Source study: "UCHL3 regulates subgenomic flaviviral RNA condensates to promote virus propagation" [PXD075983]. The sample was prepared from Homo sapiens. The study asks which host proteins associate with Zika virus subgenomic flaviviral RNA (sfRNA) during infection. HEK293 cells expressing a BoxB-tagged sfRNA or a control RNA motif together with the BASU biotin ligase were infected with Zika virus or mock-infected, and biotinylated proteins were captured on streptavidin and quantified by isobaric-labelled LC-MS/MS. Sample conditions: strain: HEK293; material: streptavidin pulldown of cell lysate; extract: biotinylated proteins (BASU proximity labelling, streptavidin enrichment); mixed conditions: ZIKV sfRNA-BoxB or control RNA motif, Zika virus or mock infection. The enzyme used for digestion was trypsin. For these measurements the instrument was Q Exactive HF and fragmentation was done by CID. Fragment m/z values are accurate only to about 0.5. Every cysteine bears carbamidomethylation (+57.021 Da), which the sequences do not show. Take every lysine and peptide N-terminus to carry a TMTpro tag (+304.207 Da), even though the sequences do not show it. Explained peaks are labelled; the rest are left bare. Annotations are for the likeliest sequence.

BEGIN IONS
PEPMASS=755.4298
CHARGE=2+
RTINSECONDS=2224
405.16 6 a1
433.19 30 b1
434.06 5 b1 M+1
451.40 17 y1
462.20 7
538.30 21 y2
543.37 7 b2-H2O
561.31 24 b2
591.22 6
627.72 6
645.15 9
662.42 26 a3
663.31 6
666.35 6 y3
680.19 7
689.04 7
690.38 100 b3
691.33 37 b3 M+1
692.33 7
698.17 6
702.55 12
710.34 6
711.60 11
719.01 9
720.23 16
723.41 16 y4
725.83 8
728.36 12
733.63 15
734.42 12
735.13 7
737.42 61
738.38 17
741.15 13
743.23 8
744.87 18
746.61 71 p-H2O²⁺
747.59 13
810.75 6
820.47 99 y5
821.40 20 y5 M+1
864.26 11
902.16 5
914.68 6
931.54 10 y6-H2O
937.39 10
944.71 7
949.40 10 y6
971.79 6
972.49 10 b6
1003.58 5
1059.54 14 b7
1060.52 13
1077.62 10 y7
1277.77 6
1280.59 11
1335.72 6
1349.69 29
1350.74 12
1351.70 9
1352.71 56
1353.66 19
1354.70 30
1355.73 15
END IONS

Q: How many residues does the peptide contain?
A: Its length is 8 residues.

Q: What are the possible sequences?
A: QQEPGQSK (near certain)